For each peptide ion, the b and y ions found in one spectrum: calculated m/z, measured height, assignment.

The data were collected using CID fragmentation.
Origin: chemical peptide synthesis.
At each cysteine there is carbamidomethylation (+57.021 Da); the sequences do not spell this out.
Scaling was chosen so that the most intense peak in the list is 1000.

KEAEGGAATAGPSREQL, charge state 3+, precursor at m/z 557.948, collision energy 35
1283.634/1 (b14)
1127.533/1 (b13)
1029.532/1 (y10)
958.495/15 (y9)
943.448/247 (b11)
886.427/194 (b10)
857.448/89 (y8)
815.389/150 (b9)
786.410/692 (y7)
770.871/1000 (b16^2)
729.389/928 (y6)
714.342/85 (b8)
707.850/39 (y15^2)
706.842/352 (b15^2)
672.331/3 (y14^2)
643.305/81 (b7)
642.321/275 (b14^2)
632.336/33 (y5)
607.810/9 (y13^2)
579.299/4 (y12^2)
572.267/12 (b6)
564.270/6 (b13^2)
550.788/3 (y11^2)
545.304/38 (y4)
520.754/15 (b12^2)
515.270/68 (y10^2)
515.246/68 (b5)
479.751/112 (y9^2)
472.228/698 (b11^2)
458.225/111 (b4)
443.717/399 (b10^2)
429.227/174 (y8^2)
408.198/138 (b9^2)
393.709/463 (y7^2)
389.203/44 (y3)
365.198/524 (y6^2)
357.674/26 (b8^2)
329.182/15 (b3)
322.156/5 (b7^2)
273.156/2 (y4^2)
260.160/37 (y2)
258.145/9 (b2)
258.127/9 (b5^2)

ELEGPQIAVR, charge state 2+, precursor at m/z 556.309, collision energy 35
982.568/27 (y9)
937.499/62 (b9)
869.484/281 (y8)
838.430/29 (b8)
767.393/58 (b7)
740.441/647 (y7)
683.420/311 (y6)
654.309/15 (b6)
586.367/37 (y5)
526.251/11 (b5)
491.788/21 (y9^2)
458.309/255 (y4)
435.246/432 (y8^2)
429.198/15 (b4)
372.177/77 (b3)
370.724/170 (y7^2)
345.224/1000 (y3)
342.214/145 (y6^2)
293.687/3 (y5^2)
274.187/215 (y2)
243.134/59 (b2)
175.119/175 (y1)

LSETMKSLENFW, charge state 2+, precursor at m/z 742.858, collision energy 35
1371.625/7 (y11)
1284.593/50 (y10)
1280.619/664 (b11)
1155.550/168 (y9)
1133.551/448 (b10)
1054.503/113 (y8)
1019.508/539 (b9)
923.462/269 (y7)
890.465/342 (b8)
795.367/155 (y6)
777.381/124 (b7)
708.335/95 (y5)
690.349/300 (b6)
686.316/63 (y11^2)
640.813/1000 (b11^2)
595.251/217 (y4)
578.279/88 (y9^2)
567.279/212 (b10^2)
562.254/232 (b5)
510.258/25 (b9^2)
466.208/174 (y3)
462.235/8 (y7^2)
431.214/79 (b4)
389.194/1 (b7^2)
352.166/305 (y2)
330.166/40 (b3)

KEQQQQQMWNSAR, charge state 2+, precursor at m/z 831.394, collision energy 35
1533.686/215 (y12)
1487.670/151 (b12)
1416.632/82 (b11)
1404.644/308 (y11)
1329.600/148 (b10)
1276.585/523 (y10)
1215.557/266 (b9)
1148.527/788 (y9)
1029.478/291 (b8)
1020.468/911 (y8)
898.438/135 (b7)
892.409/743 (y7)
770.379/202 (b6)
767.347/284 (y12^2)
764.351/916 (y6)
744.338/18 (b12^2)
708.820/20 (b11^2)
702.826/87 (y11^2)
665.304/12 (b10^2)
642.321/122 (b5)
638.796/44 (y10^2)
633.310/1000 (y5)
608.282/90 (b9^2)
515.243/45 (b8^2)
514.262/113 (b4)
449.723/16 (b7^2)
447.231/571 (y4)
386.203/83 (b3)
333.188/196 (y3)
258.145/40 (b2)
246.156/41 (y2)

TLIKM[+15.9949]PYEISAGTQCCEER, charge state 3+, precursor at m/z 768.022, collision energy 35
1439.589/15 (y12)
1421.734/38 (b13)
1320.687/61 (b12)
1310.546/7 (y11)
1263.665/200 (b11)
1197.462/119 (y10)
1192.628/185 (b10)
1110.430/136 (y9)
1105.596/217 (b9)
1101.005/10 (y18^2)
1044.463/143 (y17^2)
1039.393/719 (y8)
992.512/280 (b8)
987.921/38 (y16^2)
982.372/179 (y7)
935.431/138 (b16^2)
881.324/262 (y6)
863.470/115 (b7)
855.415/321 (b15^2)
801.830/43 (y13^2)
775.400/35 (b14^2)
753.265/1000 (y5)
720.298/108 (y12^2)
711.371/510 (b13^2)
700.406/44 (b6)
660.847/161 (b12^2)
655.777/148 (y11^2)
632.336/324 (b11^2)
603.353/134 (b5)
599.235/194 (y10^2)
596.818/174 (b10^2)
593.235/281 (y4)
555.719/108 (y9^2)
553.302/232 (b9^2)
520.200/228 (y8^2)
496.760/91 (b8^2)
491.689/130 (y7^2)
456.318/37 (b4)
441.166/72 (y6^2)
433.204/100 (y3)
432.238/42 (b7^2)
377.136/21 (y5^2)
328.223/33 (b3)
304.162/85 (y2)
302.180/6 (b5^2)
297.121/2 (y4^2)
228.663/1 (b4^2)
217.106/4 (y3^2)

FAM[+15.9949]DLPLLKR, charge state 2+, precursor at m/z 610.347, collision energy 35
1072.618/12 (y9)
1045.575/29 (b9)
1001.581/85 (y8)
917.480/54 (b8)
854.546/294 (y7)
804.396/20 (b7)
739.519/448 (y6)
691.312/10 (b6)
626.435/1000 (y5)
594.259/156 (b5)
536.813/277 (y9^2)
529.382/41 (y4)
523.291/18 (b9^2)
501.294/601 (y8^2)
481.175/227 (b4)
427.777/14 (y7^2)
416.298/52 (y3)
370.263/59 (y6^2)
366.148/49 (b3)
313.721/12 (y5^2)
303.214/62 (y2)
219.113/43 (b2)
175.119/23 (y1)

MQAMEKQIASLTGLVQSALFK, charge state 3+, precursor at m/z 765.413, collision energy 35
1601.839/7 (b15)
1502.771/11 (b14)
1447.852/3 (y14)
1389.687/15 (b13)
1334.768/17 (y13)
1332.665/23 (b12)
1263.731/56 (y12)
1231.617/67 (b11)
1176.699/30 (y11)
1118.533/49 (b10)
1082.096/18 (y20^2)
1074.563/546 (b20^2)
1063.615/456 (y10)
1031.501/130 (b9)
1018.066/101 (y19^2)
1001.029/845 (b19^2)
982.548/71 (y18^2)
962.567/742 (y9)
960.464/107 (b8)
944.487/608 (b18^2)
908.968/786 (b17^2)
905.545/252 (y8)
865.452/611 (b16^2)
852.506/55 (y16^2)
847.380/55 (b7)
801.423/525 (b15^2)
792.461/1000 (y7)
788.459/26 (y15^2)
751.889/594 (b14^2)
724.430/33 (y14^2)
719.321/61 (b6)
695.347/322 (b13^2)
693.393/638 (y6)
666.836/350 (b12^2)
632.369/42 (y12^2)
616.312/168 (b11^2)
591.227/85 (b5)
565.334/552 (y5)
559.770/106 (b10^2)
532.311/88 (y10^2)
516.254/51 (b9^2)
481.787/19 (y9^2)
478.302/425 (y4)
462.184/35 (b4)
453.276/18 (y8^2)
424.194/26 (b7^2)
407.265/339 (y3)
396.734/11 (y7^2)
360.164/27 (b6^2)
347.200/11 (y6^2)
331.143/41 (b3)
294.181/251 (y2)
283.171/9 (y5^2)
260.106/54 (b2)

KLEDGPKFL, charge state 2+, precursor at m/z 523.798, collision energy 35
918.493/272 (y8)
915.493/23 (b8)
805.409/205 (y7)
768.425/778 (b7)
676.366/125 (y6)
640.330/40 (b6)
561.340/479 (y5)
543.277/56 (b5)
504.318/49 (y4)
486.256/660 (b4)
459.750/18 (y8^2)
458.250/1000 (b8^2)
407.265/38 (y3)
403.208/9 (y7^2)
384.716/24 (b7^2)
371.229/78 (b3)
281.173/2 (y5^2)
279.170/406 (y2)
272.142/3 (b5^2)
252.663/2 (y4^2)
242.186/49 (b2)

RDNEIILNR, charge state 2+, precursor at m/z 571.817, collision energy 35
986.527/364 (y8)
968.516/584 (b8)
871.500/574 (y7)
854.473/562 (b7)
757.457/127 (y6)
741.389/719 (b6)
628.414/1000 (y5)
628.305/1000 (b5)
515.330/728 (y4)
515.221/728 (b4)
436.253/7 (y7^2)
427.740/31 (b7^2)
402.246/174 (y3)
386.178/126 (b3)
379.232/55 (y6^2)
371.198/35 (b6^2)
289.162/91 (y2)
272.135/472 (b2)
258.169/23 (y4^2)
258.114/23 (b4^2)
175.119/292 (y1)